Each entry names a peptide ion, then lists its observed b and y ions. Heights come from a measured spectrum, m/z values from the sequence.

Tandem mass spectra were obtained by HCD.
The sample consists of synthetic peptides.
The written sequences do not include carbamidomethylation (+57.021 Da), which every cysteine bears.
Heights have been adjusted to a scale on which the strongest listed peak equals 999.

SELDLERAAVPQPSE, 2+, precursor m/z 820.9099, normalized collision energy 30
217.082 40 b(2)
235.092 110 y(2)
332.145 999 y(3)
460.204 20 y(4)
557.257 280 y(5)
656.325 40 y(6)
843.421 20 b(7)
914.458 20 b(8)
985.495 130 b(9)
1083.543 10 y(10)
1084.563 569 b(10)
1309.675 260 b(12)

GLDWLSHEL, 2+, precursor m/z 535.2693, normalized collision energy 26
132.102 60 y(1)
171.113 410 b(2)
261.145 10 y(2)
286.140 290 b(3)
392.703 50 y(6)++
398.203 220 y(3)
450.217 30 y(7)++
472.219 120 b(4)
485.235 579 y(4)
506.759 10 y(8)++
585.303 70 b(5)
598.320 689 y(5)
672.335 20 b(6)
784.399 539 y(6)
809.394 20 b(7)
899.426 999 y(7)

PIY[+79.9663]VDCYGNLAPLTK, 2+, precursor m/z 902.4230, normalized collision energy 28
147.113 80 y(1)
211.144 240 b(2)
248.160 190 y(2)
361.245 20 y(3)
454.174 509 b(3)
458.297 999 y(4)
529.334 200 y(5)
553.242 270 b(4)
642.419 60 y(6)
668.269 200 b(5)
756.461 30 y(7)
813.483 190 y(8)
828.300 70 b(6)
976.546 100 y(9)
991.363 60 b(7)
1136.577 140 y(10)
1162.427 90 b(9)
1251.604 240 y(11)
1275.512 100 b(10)
1346.549 150 b(11)
1350.672 150 y(12)
1593.702 190 y(13)

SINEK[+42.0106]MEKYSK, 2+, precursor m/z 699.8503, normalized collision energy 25
147.113 150 y(1)
201.123 160 b(2)
234.145 160 y(2)
315.166 80 b(3)
397.208 140 y(3)
444.209 40 b(4)
478.250 10 y(7)++
525.303 140 y(4)
542.771 70 y(8)++
599.792 999 y(9)++
614.314 70 b(5)
654.346 100 y(5)
656.334 60 y(10)++
745.355 40 b(6)
785.386 190 y(6)
874.398 60 b(7)
955.492 180 y(7)
1002.492 40 b(8)
1084.534 150 y(8)
1165.556 120 b(9)
1198.577 330 y(9)
1252.588 120 b(10)

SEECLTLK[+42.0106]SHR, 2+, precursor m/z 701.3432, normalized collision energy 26
175.119 160 y(1)
217.082 350 b(2)
312.178 120 y(2)
346.124 180 b(3)
399.210 450 y(3)
448.769 20 y(7)++
506.155 180 b(4)
528.785 320 y(8)++
569.315 440 y(4)
593.306 659 y(9)++
619.239 80 b(5)
657.827 80 y(10)++
682.399 450 y(5)
720.287 80 b(6)
783.447 999 y(6)
833.371 50 b(7)
896.531 440 y(7)
1003.477 40 b(8)
1056.562 370 y(8)
1090.509 20 b(9)
1185.604 250 y(9)
1227.567 40 b(10)

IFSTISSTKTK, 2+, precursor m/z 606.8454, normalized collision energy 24
147.113 45 y(1)
248.160 91 y(2)
261.160 454 b(2)
348.192 91 b(3)
449.239 45 b(4)
476.769 318 y(9)++
550.303 363 y(10)++
564.335 91 y(5)
651.367 454 y(6)
764.451 182 y(7)
865.499 182 y(8)
952.531 999 y(9)
1099.599 91 y(10)

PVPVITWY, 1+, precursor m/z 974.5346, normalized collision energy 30
197.128 999 b(2)
294.181 220 b(3)
368.160 120 y(2)
393.250 749 b(4)
469.208 70 y(3)
506.334 170 b(5)
582.292 40 y(4)
607.381 140 b(6)
778.413 250 y(6)
793.461 40 b(7)